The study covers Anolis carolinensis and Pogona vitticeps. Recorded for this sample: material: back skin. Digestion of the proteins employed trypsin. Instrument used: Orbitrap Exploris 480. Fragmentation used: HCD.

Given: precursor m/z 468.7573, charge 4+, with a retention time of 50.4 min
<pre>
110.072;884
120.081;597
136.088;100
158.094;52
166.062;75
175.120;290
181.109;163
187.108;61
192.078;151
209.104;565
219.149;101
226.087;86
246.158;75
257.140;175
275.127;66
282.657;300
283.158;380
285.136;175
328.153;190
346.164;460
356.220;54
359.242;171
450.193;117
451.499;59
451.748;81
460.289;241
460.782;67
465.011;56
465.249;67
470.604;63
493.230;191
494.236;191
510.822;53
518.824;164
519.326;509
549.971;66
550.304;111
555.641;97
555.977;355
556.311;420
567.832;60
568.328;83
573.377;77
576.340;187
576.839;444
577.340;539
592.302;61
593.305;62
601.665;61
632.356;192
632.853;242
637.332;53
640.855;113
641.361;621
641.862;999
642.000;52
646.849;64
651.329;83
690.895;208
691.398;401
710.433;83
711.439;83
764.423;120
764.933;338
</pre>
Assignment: AHHFVEDVARHLTLAR [confident]
Modifications: none | Molecular formula: C83H130N28O22 | Theoretical neutral mass: 1870.9914 Da | Precursor error: +4.6 ppm | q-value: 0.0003
Fragment assignments:
110.072	immonium H
120.081	immonium F
158.094	y1-NH3
175.120	y1
181.109	a2
209.104	b2
246.158	y2
328.153	b3-H2O
346.164	b3
359.242	y3
460.289	y4
460.782	y8-NH3++
493.230	b4
518.824	y9++
573.377	y5
576.340	y10++
592.302	b5
640.855	y11++
710.433	y6